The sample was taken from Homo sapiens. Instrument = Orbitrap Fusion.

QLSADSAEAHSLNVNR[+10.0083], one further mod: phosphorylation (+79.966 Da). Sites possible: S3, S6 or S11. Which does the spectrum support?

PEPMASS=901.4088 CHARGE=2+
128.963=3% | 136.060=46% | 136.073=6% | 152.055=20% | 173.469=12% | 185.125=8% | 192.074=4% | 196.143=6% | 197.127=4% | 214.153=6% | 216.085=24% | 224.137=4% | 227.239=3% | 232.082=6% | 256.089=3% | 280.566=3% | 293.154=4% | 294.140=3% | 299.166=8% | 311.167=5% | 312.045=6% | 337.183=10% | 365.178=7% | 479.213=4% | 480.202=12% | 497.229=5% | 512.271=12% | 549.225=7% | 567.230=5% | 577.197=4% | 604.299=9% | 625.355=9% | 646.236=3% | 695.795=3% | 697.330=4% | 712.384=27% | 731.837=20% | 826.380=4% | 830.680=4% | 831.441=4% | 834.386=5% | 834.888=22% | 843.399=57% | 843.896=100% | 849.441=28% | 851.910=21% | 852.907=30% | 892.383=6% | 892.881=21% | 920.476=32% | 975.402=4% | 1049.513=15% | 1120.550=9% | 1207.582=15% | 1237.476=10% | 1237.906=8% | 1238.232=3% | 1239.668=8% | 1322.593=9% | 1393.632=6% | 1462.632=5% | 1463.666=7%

So it is S3: QLS[+79.9663]ADSAEAHSLNVNR[+10.0083]. Fits S3, not S6: y11++ at 604.299, y11+ at 1207.582 and y12+ at 1322.593. The modification must be on S3, not on S11, to fit y6+ at 712.384, y7+ at 849.441 and y8+ at 920.476.

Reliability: 99%
Fragment matches: 920.476: y8+, 849.441: y7+, 712.384: y6+, 892.881: precursor-NH3++, 731.837: y14-H3PO4++, 1049.513: y9+, 1207.582: y11+, 512.271: y4+, 604.299: y11++, 625.355: y5+, 1120.550: y10+, 1322.593: y12+, 185.125: y1+, 299.166: y2+, 1393.632: y13+, 892.383: precursor-H2O++, 214.153: a2+, 1462.632: y14-H3PO4+, 497.229: b5-H3PO4+, 311.167: b3-H3PO4+, 577.197: b5-H2O+, 224.137: b2-H2O+, 697.330: y13++, 831.441: y7-H2O+